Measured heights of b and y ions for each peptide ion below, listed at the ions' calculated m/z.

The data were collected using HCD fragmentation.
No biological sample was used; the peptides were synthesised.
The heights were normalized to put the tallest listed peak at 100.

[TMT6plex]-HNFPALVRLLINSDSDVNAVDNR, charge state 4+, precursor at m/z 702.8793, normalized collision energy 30
175.12	3 [y1],
241.14	7 [b2++],
289.16	31 [y2],
314.67	13 [b3++],
344.67	3 [y6++],
363.20	2 [b4++],
367.23	5 [b1],
394.21	2 [y7++],
398.72	8 [b5++],
404.19	21 [y3],
455.26	3 [b6++],
464.29	2 [b10+++],
481.27	10 [b2],
503.26	31 [y4],
540.00	3 [b12+++],
569.01	2 [b13+++],
574.29	30 [y5],
582.85	4 [b8++],
607.35	3 [b14+++],
628.34	24 [b3],
636.36	2 [b15+++],
639.39	7 [b9++],
674.70	1 [b16+++],
688.34	75 [y6],
695.93	32 [b10++],
752.47	40 [b11++],
769.42	12 [b19+++],
787.41	13 [y7],
796.43	2 [b5],
809.49	27 [b12++],
853.01	8 [b13++],
902.43	8 [y8],
909.51	1 [b6],
910.52	26 [b14++],
950.50	2 [y17++],
954.04	7 [b15++],
989.46	10 [y9],
1007.04	3 [y18++],
1011.55	100 [b16++],
1042.56	3 [y19++],
1061.09	12 [b17++],
1091.08	10 [y20++],
1104.49	3 [y10],
1118.11	3 [b18++],
1153.63	2 [b19++],
1191.52	2 [y11],
1305.57	1 [y12]

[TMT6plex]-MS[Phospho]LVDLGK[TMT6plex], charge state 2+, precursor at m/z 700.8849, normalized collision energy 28
361.21	11 [b1],
376.28	14 [y1],
433.30	14 [y2],
528.21	12 [b2],
546.38	47 [y3],
661.41	100 [y4],
740.36	13 [b4],
760.48	15 [y5],
855.39	14 [b5],
873.56	24 [y6],
968.47	7 [b6],
1025.49	3 [b7],
1040.56	3 [y7]

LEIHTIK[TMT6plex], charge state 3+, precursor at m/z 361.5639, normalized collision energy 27
243.13	11 [b2],
245.18	1 [y2++],
247.14	2 [b4++],
297.67	3 [b5++],
356.22	25 [b3],
364.24	83 [y4++],
376.28	100 [y1],
420.78	17 [y5++],
485.30	42 [y6++],
489.36	53 [y2],
493.28	4 [b4],
590.41	87 [y3],
594.32	4 [b5],
727.47	6 [y4]

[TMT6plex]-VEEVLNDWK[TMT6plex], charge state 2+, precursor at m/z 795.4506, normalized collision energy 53
329.24	76 [b1],
376.28	30 [y1],
458.28	100 [b2],
562.36	17 [y2],
587.32	75 [b3],
677.38	1 [y3],
686.39	11 [b4],
791.42	1 [y4],
799.48	3 [b5]

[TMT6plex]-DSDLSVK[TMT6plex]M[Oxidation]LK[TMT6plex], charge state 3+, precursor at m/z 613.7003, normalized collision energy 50
345.20	50 [b1],
376.28	44 [y1],
432.23	12 [b2],
489.36	17 [y2],
547.26	100 [b3],
602.35	6 [b7++],
660.34	21 [b4],
747.37	35 [b5],
846.44	11 [b6]

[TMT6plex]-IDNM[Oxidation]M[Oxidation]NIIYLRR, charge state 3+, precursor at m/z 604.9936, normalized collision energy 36
166.11	2 [y2++],
175.12	100 [y1],
222.66	3 [y3++],
304.19	8 [y4++],
331.22	6 [y2],
343.25	19 [b1],
360.73	12 [y5++],
417.27	12 [y6++],
458.28	56 [b2],
474.29	24 [y7++],
547.81	4 [y8++],
572.32	74 [b3],
607.37	46 [y4],
719.36	27 [b4],
720.45	38 [y5],
833.54	8 [y6],
866.39	6 [b5],
947.58	5 [y7],
980.44	7 [b6]

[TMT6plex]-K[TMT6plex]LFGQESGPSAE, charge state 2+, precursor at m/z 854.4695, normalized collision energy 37
148.06	26 [y1],
219.10	23 [y2],
306.13	14 [y3],
403.18	53 [y4],
460.20	13 [y5],
547.24	3 [y6],
581.36	100 [b6++],
587.43	74 [b1],
624.87	75 [b7++],
653.38	95 [b8++],
700.51	26 [b2],
701.91	13 [b9++],
745.42	26 [b10++],
780.94	4 [b11++],
847.58	19 [b3],
904.60	14 [b4],
1032.66	23 [b5],
1161.70	23 [b6],
1248.74	13 [b7],
1305.76	17 [b8]

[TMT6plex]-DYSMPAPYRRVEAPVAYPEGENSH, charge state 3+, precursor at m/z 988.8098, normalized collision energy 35
156.08	100 [y1],
243.11	30 [y2],
345.20	31 [b1],
357.15	15 [y3],
486.19	3 [y4],
508.26	8 [b2],
543.22	20 [y5],
595.29	16 [b3],
655.82	3 [b9++],
672.26	3 [y6],
726.33	23 [b4],
733.87	5 [b10++],
769.31	32 [y7],
783.41	2 [b11++],
823.39	2 [b5],
847.93	18 [b12++],
883.45	5 [b13++],
894.42	11 [b6],
931.97	2 [b14++],
981.51	8 [b15++],
1017.03	10 [b16++],
1098.56	7 [b17++],
1120.05	3 [y20++],
1154.54	2 [b8],
1185.57	1 [y21++],
1199.53	3 [y11],
1211.61	7 [b19++],
1240.12	2 [b20++],
1270.57	2 [y12],
1304.64	5 [b21++],
1310.62	6 [y23++],
1361.66	3 [b22++],
1405.18	10 [b23++]

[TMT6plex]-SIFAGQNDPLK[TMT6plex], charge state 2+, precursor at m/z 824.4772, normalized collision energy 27
317.20	7 [b1],
376.28	14 [y1],
430.29	14 [b2],
577.35	11 [b3],
586.41	100 [y3],
648.39	14 [b4],
833.47	4 [b6],
1000.56	7 [y7],
1062.54	50 [b8],
1071.60	4 [y8],
1218.67	7 [y9]